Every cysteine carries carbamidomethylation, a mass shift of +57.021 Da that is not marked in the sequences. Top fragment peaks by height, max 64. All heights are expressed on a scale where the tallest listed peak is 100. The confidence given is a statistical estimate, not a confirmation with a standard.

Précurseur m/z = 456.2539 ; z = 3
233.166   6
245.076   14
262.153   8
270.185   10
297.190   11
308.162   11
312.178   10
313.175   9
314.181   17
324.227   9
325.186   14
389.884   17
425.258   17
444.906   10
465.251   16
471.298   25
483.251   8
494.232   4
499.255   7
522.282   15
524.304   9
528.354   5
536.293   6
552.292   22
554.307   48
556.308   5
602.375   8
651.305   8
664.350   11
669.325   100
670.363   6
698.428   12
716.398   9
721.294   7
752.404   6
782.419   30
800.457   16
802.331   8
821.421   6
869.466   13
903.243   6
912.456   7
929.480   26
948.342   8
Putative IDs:
  NPILFIDEIHR - confident, 99%
Precursor error: -0.4 ppm | Residues the ladder does not order: N1-I3, H10-R11
Annotation: 245.08 (int DE) | 297.19 (a3) | 308.16 (b3-NH3) | 312.18 (y2) | 324.23 (int PIL) | 325.19 (b3) | 425.26 (y3) | 465.25 (y7^2) | 471.30 (int PILF) | 536.29 (y4-H2O) | 554.31 (y4) | 669.33 (y5) | 698.43 (b6) | 782.42 (y6) | 912.46 (y7-NH3) | 929.48 (y7)

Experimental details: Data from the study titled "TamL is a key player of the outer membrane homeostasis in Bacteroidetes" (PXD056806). Derived from Flavobacterium johnsoniae. Sample details: medium: CYE medium. Enzyme: trypsin. Recorded on timsTOF Pro.